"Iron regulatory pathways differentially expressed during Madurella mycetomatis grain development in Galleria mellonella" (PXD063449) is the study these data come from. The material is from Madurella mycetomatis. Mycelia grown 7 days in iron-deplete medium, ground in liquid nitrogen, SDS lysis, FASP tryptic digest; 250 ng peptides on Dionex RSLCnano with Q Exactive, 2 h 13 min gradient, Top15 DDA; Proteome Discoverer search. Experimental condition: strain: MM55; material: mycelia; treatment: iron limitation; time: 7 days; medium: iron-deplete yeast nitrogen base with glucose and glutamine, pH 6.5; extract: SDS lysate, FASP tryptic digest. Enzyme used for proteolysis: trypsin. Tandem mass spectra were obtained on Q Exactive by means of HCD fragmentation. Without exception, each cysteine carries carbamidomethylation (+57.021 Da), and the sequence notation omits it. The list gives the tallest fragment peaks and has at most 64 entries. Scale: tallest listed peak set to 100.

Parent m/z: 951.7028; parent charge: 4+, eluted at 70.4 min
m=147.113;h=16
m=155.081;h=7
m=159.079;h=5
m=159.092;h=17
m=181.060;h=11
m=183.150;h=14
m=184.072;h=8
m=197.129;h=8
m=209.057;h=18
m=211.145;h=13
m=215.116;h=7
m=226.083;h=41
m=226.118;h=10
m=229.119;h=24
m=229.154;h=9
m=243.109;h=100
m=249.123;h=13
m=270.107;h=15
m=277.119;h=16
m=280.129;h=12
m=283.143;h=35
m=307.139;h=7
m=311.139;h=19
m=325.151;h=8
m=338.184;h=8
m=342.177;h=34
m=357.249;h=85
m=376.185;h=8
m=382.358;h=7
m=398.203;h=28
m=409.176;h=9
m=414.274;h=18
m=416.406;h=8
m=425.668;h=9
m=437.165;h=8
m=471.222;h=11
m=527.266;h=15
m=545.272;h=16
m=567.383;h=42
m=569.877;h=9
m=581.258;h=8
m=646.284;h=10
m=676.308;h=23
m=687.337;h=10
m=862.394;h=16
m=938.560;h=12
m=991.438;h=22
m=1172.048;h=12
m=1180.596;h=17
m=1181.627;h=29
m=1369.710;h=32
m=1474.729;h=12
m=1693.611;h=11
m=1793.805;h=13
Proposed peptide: NQVEFYFSDSNLPGDKFMWESTGGEENKPIPLK
Chance of being right: 90%
Lower-ranked matches: none close
Calculated monoisotopic mass: 3802.7825 Da; Share of listed intensity explained: 69%; Cleavages seen: 9 of 32; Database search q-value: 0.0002; Protein match: La protein (MMYC01_203680, A0A175W6L2); Position in protein: 99-131; Taxon: Madurella mycetomatis; Neutral mass: 3802.782 Da; Order not shown by the fragments: N1-Q2, F5-L12, P13-E20, S21-E25, E26-K28, P29-I30, P31-L32
Peak annotations:
147.11 → y1
155.08 → PG internal
159.09 → W immonium
183.15 → LP-CO internal
211.15 → LP internal
215.12 → a2
226.08 → b2-NH3
229.12 → VE internal
243.11 → b2
249.12 → EF-CO internal
270.11 → PGD internal
277.12 → EF internal
283.14 → FY-CO internal
311.14 → FY internal
325.15 → b3-NH3
342.18 → b3
357.25 → y3
376.19 → VEF internal
398.20 → PGDK internal
437.17 → FSDS internal
471.22 → b4
545.27 → PGDKF internal
567.38 → y5
676.31 → PGDKFM internal
938.56 → y8
1172.05 → y21-NH3 2+
1180.60 → y21 2+
1369.71 → y13